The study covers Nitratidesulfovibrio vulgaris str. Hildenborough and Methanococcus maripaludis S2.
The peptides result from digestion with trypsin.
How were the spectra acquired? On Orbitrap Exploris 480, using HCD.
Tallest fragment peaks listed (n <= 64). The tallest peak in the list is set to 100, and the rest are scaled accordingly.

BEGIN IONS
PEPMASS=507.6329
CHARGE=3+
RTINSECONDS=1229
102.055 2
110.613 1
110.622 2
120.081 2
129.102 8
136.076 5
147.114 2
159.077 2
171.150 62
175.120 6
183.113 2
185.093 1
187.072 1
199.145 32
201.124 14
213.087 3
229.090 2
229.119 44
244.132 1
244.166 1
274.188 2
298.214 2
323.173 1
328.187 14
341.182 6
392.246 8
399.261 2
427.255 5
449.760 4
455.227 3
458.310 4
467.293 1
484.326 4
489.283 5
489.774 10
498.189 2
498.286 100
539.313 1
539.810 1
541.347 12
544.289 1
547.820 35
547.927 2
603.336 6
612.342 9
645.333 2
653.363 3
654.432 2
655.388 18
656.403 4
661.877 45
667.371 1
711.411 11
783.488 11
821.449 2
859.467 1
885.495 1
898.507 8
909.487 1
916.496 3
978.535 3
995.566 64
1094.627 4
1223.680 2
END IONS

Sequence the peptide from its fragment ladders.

The precursor, m/z 507.6329 with charge state 3+, has neutral mass 1519.877 Da.

y series from the C-terminal end, starting value H2O + H+ (19.018):
y1 175.120: +156.102 = R
y2 274.188: +99.068 = V
y4 484.326: +210.138 = possibly L/I + P
y5 541.347: +57.021 = G
y6 655.388: +114.041 = N
y7 783.488: +128.100 = K
y8 898.507: +115.019 = D
y9 995.566: +97.059 = P
y10 1094.627: +99.061 = V
y11 1223.680: +129.053 = E
The last y ion falls 297.20 short of MH+, which corresponds to residues not identified by this step

b series, N-terminal residue first, counted from a proton (1.007):
b2 199.145: +198.138 = maybe V + V
b3 298.214: +99.069 = V
b4 427.255: +129.041 = E

Result: [198.138 Da]VEVPDKNG[210.138 Da]VR, incomplete where a mass is shown.

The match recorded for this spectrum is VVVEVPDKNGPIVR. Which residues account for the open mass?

VV accounts for the 198.138 gap (calc. 198.137).
PI accounts for the 210.138 gap (calc. 210.137).
Its calculated mass is 1519.872 Da, and the precursor gives 1519.877.

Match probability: 99%
Peak annotations:
y(9)²⁺	498.29
y(9)	995.57
a(2)	171.15
y(12)²⁺	661.88
internal-VE	229.12
y(10)²⁺	547.82
b(2)	199.15
y(6)	655.39
internal-VVE	328.19
internal-VE-CO	201.12
y(5)	541.35
y(13)²⁺	711.41
y(7)	783.49
y(9)-NH3²⁺	489.77
y(11)²⁺	612.34
y(8)	898.51
y(7)²⁺	392.25
internal-PDK	341.18
y(1)	175.12
y(11)-H2O²⁺	603.34
y(9)-H2O²⁺	489.28
b(4)	427.26
y(8)²⁺	449.76
y(4)	484.33
y(10)	1094.63
y(9)-NH3	978.54
internal-PDKN	455.23
y(12)-NH3²⁺	653.36
internal-PD	213.09
b(3)	298.21
y(11)	1223.68
y(2)	274.19
a(4)	399.26
Imm-E	102.06
y(10)-NH3²⁺ isotope	539.81
internal-DK	244.13
y(10)-NH3²⁺	539.31
internal-PD-CO	185.09
y(4)-NH3	467.29